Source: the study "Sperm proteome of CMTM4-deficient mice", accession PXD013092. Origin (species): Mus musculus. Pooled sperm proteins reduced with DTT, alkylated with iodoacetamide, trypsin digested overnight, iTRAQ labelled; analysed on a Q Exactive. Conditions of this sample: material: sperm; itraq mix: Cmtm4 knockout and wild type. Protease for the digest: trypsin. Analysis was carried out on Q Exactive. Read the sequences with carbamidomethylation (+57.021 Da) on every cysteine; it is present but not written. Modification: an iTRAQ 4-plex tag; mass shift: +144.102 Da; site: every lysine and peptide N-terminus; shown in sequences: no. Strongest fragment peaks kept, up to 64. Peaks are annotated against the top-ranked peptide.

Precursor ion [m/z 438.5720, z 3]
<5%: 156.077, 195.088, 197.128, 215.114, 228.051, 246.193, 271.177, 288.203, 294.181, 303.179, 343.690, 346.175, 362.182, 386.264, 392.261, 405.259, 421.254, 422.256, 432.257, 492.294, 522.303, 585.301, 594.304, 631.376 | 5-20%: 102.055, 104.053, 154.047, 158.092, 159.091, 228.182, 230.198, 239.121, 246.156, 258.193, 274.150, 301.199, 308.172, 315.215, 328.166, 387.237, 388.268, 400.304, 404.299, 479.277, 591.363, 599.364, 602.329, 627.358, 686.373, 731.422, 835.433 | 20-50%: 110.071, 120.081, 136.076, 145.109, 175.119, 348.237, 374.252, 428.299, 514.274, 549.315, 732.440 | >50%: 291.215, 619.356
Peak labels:
  291.215 y(1)
  348.237 y(2)
  479.277 y(3)
  594.304 y(4)
  258.193 b(1)
  315.215 b(2)
  428.299 b(3)
  591.363 b(4)
  835.433 b(6)
  230.198 a(1)
  400.304 a(3)
  102.055 E immonium
  104.053 M immonium
  136.076 Y immonium
  145.109 whole tag
Candidate: LGIYEDMGK
Confidence: 99%
Modified residues: only the fixed ones; Theoretical neutral mass: 1312.6941 Da; Matched intensity: 38%; Bonds covered: 8 of 8